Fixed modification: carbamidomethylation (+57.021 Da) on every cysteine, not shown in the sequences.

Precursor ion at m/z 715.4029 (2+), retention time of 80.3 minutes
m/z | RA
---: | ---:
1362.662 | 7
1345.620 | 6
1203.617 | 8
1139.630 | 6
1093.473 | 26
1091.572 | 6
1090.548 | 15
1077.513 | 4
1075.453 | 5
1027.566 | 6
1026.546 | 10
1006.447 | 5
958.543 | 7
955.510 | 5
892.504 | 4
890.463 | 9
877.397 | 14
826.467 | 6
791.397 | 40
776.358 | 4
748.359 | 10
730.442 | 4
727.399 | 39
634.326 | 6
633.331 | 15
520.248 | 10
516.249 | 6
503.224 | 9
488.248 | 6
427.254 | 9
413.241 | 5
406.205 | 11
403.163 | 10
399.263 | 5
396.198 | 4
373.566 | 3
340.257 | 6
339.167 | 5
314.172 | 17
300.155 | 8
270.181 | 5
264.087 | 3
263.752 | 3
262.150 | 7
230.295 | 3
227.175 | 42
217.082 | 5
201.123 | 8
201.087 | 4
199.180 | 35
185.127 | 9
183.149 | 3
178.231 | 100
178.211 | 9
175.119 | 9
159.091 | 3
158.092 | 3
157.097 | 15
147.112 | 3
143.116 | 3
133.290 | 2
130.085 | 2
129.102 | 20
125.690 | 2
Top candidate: ILIAEVPSM(+15.99)AIEK - 90%
Modified residues: oxidation on M9 | Formula: C64H112N14O20S | Error: +1.0 ppm | Bond coverage: 5 of 12 | Order not shown by the fragments: A4-E5, P7-E12
Ion assignments:
227.175,b2
791.397,y7
727.399,y7-CH4SO
199.180,a2
129.102,y1-H2O
314.172,internal IAE
1090.548,y10
1026.546,y10-CH4SO
403.163,internal PSM(+15.99)A
890.463,y8
427.254,internal LIAE
1203.617,y11
300.155,internal AEV
826.467,y8-CH4SO
516.249,internal PSM(+15.99)AI
340.257,b3
1139.630,y11-CH4SO
955.510,y9-CH4SO
413.241,internal IAEV
339.167,y6-NH3²⁺
396.198,y7²⁺
147.112,y1
130.085,y1-NH3

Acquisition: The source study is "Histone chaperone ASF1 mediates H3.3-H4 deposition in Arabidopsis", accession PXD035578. The sample was sourced from Arabidopsis thaliana. The study asks whether the Arabidopsis histone chaperone ASF1 works with the HIRA (H3.3) or CAF-1 (H3.1) deposition pathway. Immunoprecipitation-mass spectrometry of tagged ASF1A and ASF1B from inflorescences identified interacting proteins, alongside genetic, chromatin and transcriptomic analyses of asf1 mutants. Sample details: strain: Col-0; method: IP-MS, 140 min gradient, Orbitrap. The peptides come from proteins digested with trypsin. The peptide ions were fragmented by HCD.